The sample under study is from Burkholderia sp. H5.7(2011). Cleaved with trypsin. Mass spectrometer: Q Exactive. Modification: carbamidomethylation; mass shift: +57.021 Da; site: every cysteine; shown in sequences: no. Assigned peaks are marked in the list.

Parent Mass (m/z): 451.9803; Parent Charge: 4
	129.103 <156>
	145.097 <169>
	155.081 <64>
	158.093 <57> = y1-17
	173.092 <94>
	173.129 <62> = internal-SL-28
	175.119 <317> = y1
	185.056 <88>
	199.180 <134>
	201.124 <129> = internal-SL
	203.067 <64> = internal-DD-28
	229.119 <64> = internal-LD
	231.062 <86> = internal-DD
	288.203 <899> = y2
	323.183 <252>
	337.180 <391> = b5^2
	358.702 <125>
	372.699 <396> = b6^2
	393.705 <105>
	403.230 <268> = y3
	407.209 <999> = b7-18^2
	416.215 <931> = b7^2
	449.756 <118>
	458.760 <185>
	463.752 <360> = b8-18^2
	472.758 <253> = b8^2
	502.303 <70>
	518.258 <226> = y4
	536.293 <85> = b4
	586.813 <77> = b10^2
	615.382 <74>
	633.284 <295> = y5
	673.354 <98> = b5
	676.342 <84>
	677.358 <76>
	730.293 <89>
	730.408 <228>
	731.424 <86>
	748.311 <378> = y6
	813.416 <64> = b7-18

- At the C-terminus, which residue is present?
  Arginine (R)

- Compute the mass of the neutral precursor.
  1803.892 Da, calculated as (m/z − 1.00728) × 4.

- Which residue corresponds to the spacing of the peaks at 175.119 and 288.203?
  A gap of 113.084 fits leucine or isoleucine (L/I), residue mass 113.084.

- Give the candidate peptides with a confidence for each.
  HRLEHASLLDDDDLR [99%]

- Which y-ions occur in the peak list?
  y1, y2, y3, y4, y5 and y6.

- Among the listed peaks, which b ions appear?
  b4, b5, b6, b7, b8 and b10.